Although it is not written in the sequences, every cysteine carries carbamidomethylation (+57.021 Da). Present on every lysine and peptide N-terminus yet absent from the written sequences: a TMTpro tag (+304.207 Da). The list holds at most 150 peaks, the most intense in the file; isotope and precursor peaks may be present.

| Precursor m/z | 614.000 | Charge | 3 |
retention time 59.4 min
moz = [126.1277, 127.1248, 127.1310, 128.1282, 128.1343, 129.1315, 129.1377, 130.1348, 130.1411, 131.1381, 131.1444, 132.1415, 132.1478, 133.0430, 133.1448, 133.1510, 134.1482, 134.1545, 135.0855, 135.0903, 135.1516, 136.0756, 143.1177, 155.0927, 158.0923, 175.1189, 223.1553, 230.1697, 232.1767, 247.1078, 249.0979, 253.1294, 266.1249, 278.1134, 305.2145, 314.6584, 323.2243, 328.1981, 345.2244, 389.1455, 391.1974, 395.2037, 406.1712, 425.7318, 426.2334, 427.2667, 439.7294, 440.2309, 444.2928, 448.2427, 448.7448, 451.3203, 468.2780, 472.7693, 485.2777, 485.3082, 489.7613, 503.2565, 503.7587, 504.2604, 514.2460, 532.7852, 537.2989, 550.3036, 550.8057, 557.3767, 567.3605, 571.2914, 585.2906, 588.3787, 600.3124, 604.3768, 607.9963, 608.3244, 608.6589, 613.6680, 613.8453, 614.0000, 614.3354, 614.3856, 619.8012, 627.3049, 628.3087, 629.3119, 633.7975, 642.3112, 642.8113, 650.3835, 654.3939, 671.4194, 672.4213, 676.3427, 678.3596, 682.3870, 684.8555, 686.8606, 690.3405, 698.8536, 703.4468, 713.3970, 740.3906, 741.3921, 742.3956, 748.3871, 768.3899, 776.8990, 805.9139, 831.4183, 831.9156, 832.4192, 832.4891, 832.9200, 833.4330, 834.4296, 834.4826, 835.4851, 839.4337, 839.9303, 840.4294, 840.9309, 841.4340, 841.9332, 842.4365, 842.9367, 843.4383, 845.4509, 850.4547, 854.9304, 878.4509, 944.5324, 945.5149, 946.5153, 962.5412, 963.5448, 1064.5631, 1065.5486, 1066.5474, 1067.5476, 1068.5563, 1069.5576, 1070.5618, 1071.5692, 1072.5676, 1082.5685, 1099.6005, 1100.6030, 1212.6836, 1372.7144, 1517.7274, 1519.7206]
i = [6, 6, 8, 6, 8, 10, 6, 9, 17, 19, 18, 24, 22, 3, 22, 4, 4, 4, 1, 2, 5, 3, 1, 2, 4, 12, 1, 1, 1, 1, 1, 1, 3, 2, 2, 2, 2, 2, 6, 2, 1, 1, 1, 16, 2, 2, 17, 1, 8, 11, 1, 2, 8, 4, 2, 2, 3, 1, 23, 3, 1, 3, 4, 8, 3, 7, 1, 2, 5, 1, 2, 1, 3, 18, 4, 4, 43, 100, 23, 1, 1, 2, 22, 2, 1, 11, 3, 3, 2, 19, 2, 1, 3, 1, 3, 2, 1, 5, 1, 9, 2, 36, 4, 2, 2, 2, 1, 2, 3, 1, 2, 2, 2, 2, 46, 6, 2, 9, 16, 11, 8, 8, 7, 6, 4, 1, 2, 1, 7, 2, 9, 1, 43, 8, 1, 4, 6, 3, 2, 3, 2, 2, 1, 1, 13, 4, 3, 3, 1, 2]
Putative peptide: YCLHQYNIVGLR
Conf.: high
Next best: nothing close
Theoretical neutral mass: 1838.9786 Da | Intensity explained: 74% | From protein: Methylcrotonoyl-CoA carboxylase subunit alpha, mitochondrial (Mccc1, Q99MR8) | Protein's organism: Mus musculus
What each peak is:
reporter: 126.1277
reporter: 127.1248
reporter: 127.1310
reporter: 128.1282
reporter: 128.1343
reporter: 129.1315
reporter: 129.1377
reporter: 130.1348
reporter: 130.1411
reporter: 131.1381
reporter: 131.1444
reporter: 132.1415
reporter: 132.1478
imm. C(cam): 133.0430
reporter: 133.1448
reporter: 133.1510
reporter: 134.1482
reporter: 134.1545
reporter: 135.1516
imm. Y: 136.0756
y1-NH3+: 158.0923
y1+: 175.1189
internal HQ: 266.1249
internal YN: 278.1134
whole tag: 305.2145
y3-NH3+: 328.1981
y3+: 345.2244
internal YNI: 391.1974
internal QYN: 406.1712
y4-NH3+: 427.2667
b4++: 439.7294
b4++ M+1: 440.2309
y4+: 444.2928
b1+: 468.2780
b5++: 503.7587
b5++ M+1: 504.2604
y9++: 550.3036
y9++ M+1: 550.8057
y5+: 557.3767
b6++: 585.2906
a2+: 600.3124
prec-H2O+++: 607.9963
prec-NH3+++: 608.3244
prec-NH3+++ M+1: 608.6589
prec+++: 614.0000
prec+++ M+1: 614.3354
b2+: 628.3087
b2+ M+1: 629.3119
b7-NH3++: 633.7975
b7++: 642.3112
b7++ M+1: 642.8113
y6-NH3+: 654.3939
y6+: 671.4194
y6+ M+1: 672.4213
y11++: 686.8606
b8-NH3++: 690.3405
b8++: 698.8536
a3+: 713.3970
b3+: 741.3921
b3+ M+1: 742.3956
b9++: 748.3871
b10-NH3++: 768.3899
b10++: 776.8990
b11++: 833.4330
y7+: 834.4826
y7+ M+1: 835.4851
a4+: 850.4547
b4+: 878.4509
y8-NH3+: 945.5149
y8-NH3+ M+1: 946.5153
y8+: 962.5412
y8+ M+1: 963.5448
y9-NH3+: 1082.5685
y9+: 1099.6005
y9+ M+1: 1100.6030
y10+: 1212.6836
y11+: 1372.7144

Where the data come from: Taxon: Mus musculus. Experimental condition: extract: streptavidin-enriched biotinylated proteins; fraction: fraction 11. Peptides were produced with trypsin as the protease. Fragmentation mode: HCD.